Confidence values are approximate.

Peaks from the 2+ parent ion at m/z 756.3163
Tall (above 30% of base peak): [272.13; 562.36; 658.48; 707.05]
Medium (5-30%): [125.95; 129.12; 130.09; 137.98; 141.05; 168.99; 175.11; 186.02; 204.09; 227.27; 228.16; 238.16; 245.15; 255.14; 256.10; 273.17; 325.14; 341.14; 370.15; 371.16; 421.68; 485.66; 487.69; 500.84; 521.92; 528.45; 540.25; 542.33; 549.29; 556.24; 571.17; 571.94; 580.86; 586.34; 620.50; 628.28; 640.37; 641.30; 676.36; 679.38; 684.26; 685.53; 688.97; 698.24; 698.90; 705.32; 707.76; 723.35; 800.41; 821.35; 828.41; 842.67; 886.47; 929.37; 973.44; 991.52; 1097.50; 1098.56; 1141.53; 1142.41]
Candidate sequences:
1) AGGSPASYHGSTS[Phospho]PR (strong)
PTMs: phosphorylation on S13; Mass error: -1.4 ppm; Matched intensity: 40%; Bond coverage: 8 of 14; Protein: Epsin-2 (Epn2, Q8CHU3); Location: 189-203; Protein's organism: Mus musculus; Precursor neutral mass: 1510.618 Da
Assigned peaks:
  272.13 y2
  707.05 parent-H3PO4^2
  186.02 b3
  129.12 b2
  723.35 y7-H3PO4
  255.14 y2-NH3 or b4-H2O
  1142.41 y10 or b13-H3PO4
  586.34 y6-H3PO4
  973.44 y9-H3PO4
  1141.53 y11-H3PO4
  175.11 y1
  245.15 a4
  886.47 y8-H3PO4
  540.25 y4
  684.26 y6
  821.35 y7
  341.14 y3-H3PO4
  828.41 b9
  370.15 b5

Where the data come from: The analysed material came from Mus musculus. Spectrometer: Orbitrap Fusion Lumos. Fragments were measured at unit resolution, so match them within 0.5 m/z.